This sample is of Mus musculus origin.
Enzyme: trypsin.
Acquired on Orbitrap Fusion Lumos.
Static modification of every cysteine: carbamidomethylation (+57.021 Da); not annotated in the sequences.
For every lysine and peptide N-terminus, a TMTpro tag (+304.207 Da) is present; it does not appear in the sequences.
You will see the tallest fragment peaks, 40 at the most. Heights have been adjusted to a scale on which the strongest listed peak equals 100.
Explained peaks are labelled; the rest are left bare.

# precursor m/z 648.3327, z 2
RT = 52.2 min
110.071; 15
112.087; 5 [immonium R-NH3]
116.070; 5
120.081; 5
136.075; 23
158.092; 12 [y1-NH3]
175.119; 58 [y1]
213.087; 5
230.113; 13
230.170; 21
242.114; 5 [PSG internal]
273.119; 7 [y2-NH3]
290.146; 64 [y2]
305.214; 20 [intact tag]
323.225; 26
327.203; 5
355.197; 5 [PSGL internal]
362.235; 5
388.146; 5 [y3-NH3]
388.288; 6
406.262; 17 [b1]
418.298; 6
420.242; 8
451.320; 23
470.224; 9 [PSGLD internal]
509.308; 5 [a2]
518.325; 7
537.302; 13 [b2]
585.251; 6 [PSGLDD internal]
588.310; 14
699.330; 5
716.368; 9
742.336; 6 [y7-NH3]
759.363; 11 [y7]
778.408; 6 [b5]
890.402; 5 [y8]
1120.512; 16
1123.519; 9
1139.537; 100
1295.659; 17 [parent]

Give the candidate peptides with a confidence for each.
TMPSGLDDR
Match probability: 0.99
Alternatives: n/a